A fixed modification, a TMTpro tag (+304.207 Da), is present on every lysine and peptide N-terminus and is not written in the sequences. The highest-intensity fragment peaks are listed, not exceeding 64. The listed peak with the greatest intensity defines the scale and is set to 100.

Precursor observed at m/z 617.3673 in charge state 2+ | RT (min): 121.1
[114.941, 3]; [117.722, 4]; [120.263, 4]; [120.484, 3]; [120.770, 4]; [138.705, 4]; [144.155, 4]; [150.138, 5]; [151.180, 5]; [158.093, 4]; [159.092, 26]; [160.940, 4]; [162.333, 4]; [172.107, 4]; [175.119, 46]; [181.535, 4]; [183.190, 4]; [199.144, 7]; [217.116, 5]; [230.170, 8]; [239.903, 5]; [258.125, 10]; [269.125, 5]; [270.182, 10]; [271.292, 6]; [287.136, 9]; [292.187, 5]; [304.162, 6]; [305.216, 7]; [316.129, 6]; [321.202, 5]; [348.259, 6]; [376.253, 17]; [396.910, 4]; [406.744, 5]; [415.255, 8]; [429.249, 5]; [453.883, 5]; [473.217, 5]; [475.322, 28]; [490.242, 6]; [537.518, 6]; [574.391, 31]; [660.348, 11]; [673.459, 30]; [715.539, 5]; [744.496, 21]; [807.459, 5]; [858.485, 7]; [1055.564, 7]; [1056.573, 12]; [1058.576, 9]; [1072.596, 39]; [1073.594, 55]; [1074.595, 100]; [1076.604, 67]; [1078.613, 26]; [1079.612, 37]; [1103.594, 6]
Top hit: AVVVAWER [99%]
Modified residues: only the fixed ones; Chemical formula: C51[13C]7H93N13[15N]2O14; Theoretical neutral mass: 1232.7202 Da; Explained intensity: 34%; Backbone bonds with an ion: 7 of 7; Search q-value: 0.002; Taxon: Mus musculus; Precursor neutral mass: 1232.720 Da; Residues whose order the peaks leave open: none
Marked peaks:
- 158.093: y1-NH3+
- 159.092: imm W
- 175.119: y1+
- 270.182: int VVA
- 287.136: y2-NH3+
- 304.162: y2+
- 305.216: intact tag
- 348.259: a1+
- 376.253: b1+
- 473.217: y3-NH3+
- 475.322: b2+
- 490.242: y3+
- 574.391: b3+
- 660.348: y5+
- 673.459: b4+
- 744.496: b5+
- 858.485: y7+

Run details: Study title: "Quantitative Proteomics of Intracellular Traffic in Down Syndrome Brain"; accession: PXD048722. The sample was sourced from Mus musculus. Conditions of this sample: strain: Ts65Dn x B6C3F1 offspring; material: cerebral cortex synaptic fraction; extract: Triton-insoluble synaptic fraction. Proteins were cut into peptides with trypsin. The data come from Orbitrap Fusion.